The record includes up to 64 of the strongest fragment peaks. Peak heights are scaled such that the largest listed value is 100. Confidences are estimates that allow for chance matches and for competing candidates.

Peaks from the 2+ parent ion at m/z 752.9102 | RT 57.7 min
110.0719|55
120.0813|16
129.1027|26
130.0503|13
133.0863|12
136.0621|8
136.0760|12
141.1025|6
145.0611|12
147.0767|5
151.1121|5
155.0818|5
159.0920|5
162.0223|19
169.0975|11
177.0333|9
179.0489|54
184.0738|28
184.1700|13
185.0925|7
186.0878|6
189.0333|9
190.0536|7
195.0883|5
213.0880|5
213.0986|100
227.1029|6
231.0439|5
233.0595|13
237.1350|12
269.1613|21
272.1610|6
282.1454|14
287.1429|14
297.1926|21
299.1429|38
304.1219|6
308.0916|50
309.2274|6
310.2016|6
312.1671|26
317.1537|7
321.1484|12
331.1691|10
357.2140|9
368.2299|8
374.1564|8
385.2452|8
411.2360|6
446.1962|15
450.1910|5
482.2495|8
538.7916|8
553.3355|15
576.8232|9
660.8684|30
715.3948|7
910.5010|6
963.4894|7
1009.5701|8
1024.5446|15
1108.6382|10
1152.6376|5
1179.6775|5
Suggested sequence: [Acetyl]-AAPAKGENLSLVVHG, probability 99%
Molecular formula: C66H109N19O21 | Calculated mass: 1503.8045 Da | Intensity explained: 36% | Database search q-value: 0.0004 | Measured neutral mass: 1503.806 Da | Order not fixed by the main ion series: A1-A2, G6-L11
Annotation: {"110.07": "imm H", "185.09": "b2+", "195.09": "y2-H2O+", "213.10": "y2+", "282.15": "b3+", "297.19": "internal PAK", "312.17": "y3+", "368.23": "internal APAK", "411.24": "y4+", "482.25": "b10-H2O++", "538.79": "b11-H2O++", "576.82": "y11++", "660.87": "y13++", "715.39": "b14++", "963.49": "b10-H2O+", "1024.54": "y10+", "1152.64": "y11+"}

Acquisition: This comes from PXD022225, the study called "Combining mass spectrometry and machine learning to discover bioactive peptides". organism=Mus musculus. Enzyme: none (no digestion step). Tandem mass spectra were obtained by HCD.